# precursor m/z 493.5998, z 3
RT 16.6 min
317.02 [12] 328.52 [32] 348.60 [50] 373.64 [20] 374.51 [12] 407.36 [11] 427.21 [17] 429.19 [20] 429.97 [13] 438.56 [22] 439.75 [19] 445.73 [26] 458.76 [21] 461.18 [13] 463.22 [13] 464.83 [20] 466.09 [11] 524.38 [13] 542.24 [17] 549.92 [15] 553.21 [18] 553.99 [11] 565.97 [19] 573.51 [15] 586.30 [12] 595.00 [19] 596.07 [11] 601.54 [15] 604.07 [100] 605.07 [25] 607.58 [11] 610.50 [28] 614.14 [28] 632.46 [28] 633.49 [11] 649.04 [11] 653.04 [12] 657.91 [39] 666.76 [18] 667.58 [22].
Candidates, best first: {"SGKTTEENPKFIK": "99%"}
Mods: none; Formula: C65H107N17O22; Calculated mass: 1477.7777 Da; Error: -0.1 ppm; Explained intensity: 26%; Backbone bonds with an ion: 4 of 12; Protein: Elongation factor 1-alpha 1 (eEF1alpha1, P08736); Protein positions: 383-395; Taxon: Drosophila melanogaster; Precursor neutral mass: 1477.778 Da
Fragment assignments:
407.36 y3
604.07 y10^2
610.50 b11^2
632.46 y5
633.49 y5 isotope
657.91 b12-H2O^2

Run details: The analysed material came from Drosophila melanogaster. Enzymatic digestion was performed using trypsin. How were the spectra acquired? On LTQ Orbitrap Velos, using CID. Fragments were measured at unit resolution, so match them within 0.5 m/z.